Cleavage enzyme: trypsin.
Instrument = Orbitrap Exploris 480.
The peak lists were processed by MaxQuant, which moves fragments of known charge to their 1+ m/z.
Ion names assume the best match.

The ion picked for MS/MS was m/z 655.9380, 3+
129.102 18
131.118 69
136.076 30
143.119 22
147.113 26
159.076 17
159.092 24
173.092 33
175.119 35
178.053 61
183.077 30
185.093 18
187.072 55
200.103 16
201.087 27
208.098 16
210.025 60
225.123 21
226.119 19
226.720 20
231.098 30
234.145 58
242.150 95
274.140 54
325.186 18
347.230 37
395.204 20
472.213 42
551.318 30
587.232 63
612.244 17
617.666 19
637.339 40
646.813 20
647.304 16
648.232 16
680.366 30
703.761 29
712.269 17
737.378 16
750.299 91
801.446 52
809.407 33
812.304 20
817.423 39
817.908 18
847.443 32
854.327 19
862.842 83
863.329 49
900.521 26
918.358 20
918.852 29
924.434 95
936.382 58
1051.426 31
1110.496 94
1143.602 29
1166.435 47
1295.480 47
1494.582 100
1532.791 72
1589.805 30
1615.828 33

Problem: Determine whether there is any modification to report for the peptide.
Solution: Yes, the peptide carries carbamidomethylation on C13.

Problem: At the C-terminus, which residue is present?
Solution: Arginine [R].

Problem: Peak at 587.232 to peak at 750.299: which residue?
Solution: The step is 163.067; tyrosine (Y) has residue mass 163.063 and matches it.

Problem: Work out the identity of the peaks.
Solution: 175.119 [y1 +R], 472.213 [y3 +C[+57.0215]H], 587.232 [y4 +D], 750.299 [y5 +Y], 936.382 [y6 +W], 1051.426 [y7 +D], 1166.435 [y8 +D], 1295.480 [y9 +E], 648.232 [y9²⁺], 712.269 [y10²⁺ +Q], 812.304 [y12²⁺ +EA], 862.842 [y13²⁺ +T], 242.150 [b2 +LQ], 1494.582 [b12], 918.358 [y6-H2O], 703.761 [y10-NH3²⁺], 854.327 [y13-NH3²⁺], 225.123 [b2-NH3], 325.186 [b3-H2O], 136.076 [immonium Y], 159.092 [immonium W]

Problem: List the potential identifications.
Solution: LQTEAQEDDWYDC[+57.0215]HR (prob. 99%)